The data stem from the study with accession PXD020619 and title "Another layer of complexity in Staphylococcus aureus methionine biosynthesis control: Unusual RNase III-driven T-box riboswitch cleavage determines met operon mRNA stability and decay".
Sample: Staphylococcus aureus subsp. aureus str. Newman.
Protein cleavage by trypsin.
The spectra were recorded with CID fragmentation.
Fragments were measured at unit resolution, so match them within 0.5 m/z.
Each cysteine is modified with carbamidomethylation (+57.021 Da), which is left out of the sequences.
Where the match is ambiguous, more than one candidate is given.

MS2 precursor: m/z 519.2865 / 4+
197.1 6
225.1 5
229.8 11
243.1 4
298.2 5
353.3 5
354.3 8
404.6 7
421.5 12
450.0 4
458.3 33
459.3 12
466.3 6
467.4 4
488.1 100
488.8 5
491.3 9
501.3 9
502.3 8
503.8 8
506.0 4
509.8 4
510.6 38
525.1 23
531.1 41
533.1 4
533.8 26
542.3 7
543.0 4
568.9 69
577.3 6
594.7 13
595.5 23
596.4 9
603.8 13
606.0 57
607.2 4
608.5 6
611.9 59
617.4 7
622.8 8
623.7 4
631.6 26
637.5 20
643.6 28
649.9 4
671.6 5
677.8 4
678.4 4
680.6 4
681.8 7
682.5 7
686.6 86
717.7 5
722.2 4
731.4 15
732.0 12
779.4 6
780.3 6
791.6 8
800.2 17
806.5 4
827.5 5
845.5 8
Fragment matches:
* 225.1 = b2-17
* 229.8 = y4(2+)
* 353.3 = b3-18
* 421.5 = y7(2+)
* 458.3 = y4
* 459.3 = y4+i
* 466.3 = b4-18
* 488.1 = y12(3+)
* 531.1 = y13(3+)
* 542.3 = y9(2+)
* 568.9 = y14(3+)
* 595.5 = y5
* 596.4 = y5+i
* 611.9 = y15(3+)
* 617.4 = b10(2+)
* 643.6 = b16(3+) or y16-18(3+)
* 731.4 = y12(2+) or b12-18(2+)
* 800.2 = b13-18(2+)
* 845.5 = b7-18
What it could be: {"QLELESYKIEFVHPLTK": 0.99}
PTMs: none
Molecular formula: C97H152N22O28
Error: +1.1 ppm
Taxon: Staphylococcus aureus
Observed mass: 2073.117 Da